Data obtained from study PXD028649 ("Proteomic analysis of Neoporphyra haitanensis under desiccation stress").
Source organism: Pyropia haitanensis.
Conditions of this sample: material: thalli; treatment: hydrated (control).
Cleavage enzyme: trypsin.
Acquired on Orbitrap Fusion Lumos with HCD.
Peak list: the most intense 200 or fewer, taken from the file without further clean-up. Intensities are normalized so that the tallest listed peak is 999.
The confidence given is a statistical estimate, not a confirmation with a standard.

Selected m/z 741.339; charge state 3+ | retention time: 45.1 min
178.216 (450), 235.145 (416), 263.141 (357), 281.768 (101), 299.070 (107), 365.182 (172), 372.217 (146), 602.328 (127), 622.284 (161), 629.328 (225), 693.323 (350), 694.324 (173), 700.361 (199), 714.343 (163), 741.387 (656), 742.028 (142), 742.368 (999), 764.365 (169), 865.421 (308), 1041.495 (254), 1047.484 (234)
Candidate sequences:
* YVAPTSVEEAYM[Oxidation]TAAADAAM[Oxidation]K, probability 90%
Modified residues: oxidation on M12 and oxidation on M20
Chemical formula: C95H148N22O35S2
Calculated mass: 2220.9919 Da
Intensity explained: 47%
Bond coverage: 7 of 20
Protein match: Uncharacterized protein (I4F81_004135, A0ACC3BV56)
Precursor neutral mass: 2220.995 Da
Interpreted peaks:
* 365.182 = y3 +AM[Oxidation]K
* 622.284 = y6 +ADA
* 693.323 = y7 +A
* 764.365 = y8 +A
* 865.421 = y9 +T
* 263.141 = b2 +YV
* 1047.484 = b10
* 629.328 = y7-CH4SO
* 700.361 = b7-H2O
* 235.145 = a2
* 694.324 = y7 13C